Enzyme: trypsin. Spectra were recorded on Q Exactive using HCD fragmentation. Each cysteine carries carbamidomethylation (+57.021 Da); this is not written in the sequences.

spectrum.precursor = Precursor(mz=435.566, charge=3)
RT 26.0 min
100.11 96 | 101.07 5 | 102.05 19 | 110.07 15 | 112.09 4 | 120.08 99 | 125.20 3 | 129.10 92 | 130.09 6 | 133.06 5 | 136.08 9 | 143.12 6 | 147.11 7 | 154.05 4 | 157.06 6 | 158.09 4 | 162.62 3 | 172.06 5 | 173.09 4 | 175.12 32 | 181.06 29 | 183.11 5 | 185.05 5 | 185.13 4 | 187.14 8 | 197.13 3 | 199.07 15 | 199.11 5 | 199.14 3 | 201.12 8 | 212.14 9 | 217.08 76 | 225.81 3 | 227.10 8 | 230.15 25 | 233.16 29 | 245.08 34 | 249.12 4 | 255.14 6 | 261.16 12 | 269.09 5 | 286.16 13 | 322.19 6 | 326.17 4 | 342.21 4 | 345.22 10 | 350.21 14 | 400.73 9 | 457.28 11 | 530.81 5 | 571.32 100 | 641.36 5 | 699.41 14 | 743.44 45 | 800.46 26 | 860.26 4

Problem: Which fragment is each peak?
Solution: 175.12: y1 +R | 345.22: y3 +VA | 571.32: y5 +PE | 286.16: y5++ | 699.41: y6 +K | 350.21: y6++ | 800.46: y7 +T | 400.73: y7++ | 457.28: y8++ +L | 530.81: y9++ +F | 245.08: b2 +DE | 158.09: y1-NH3 | 217.08: a2 | 199.11: internal-PE-CO | 212.14: internal-TK-H2O | 227.10: internal-PE | 230.15: internal-TK | 233.16: internal-FL-CO | 261.16: internal-FL | 326.17: internal-PEV | 102.05: imm(E) | 112.09: imm(R-NH3) | 120.08: imm(F)

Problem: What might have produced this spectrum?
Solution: DEFLTKPEVAR - 99%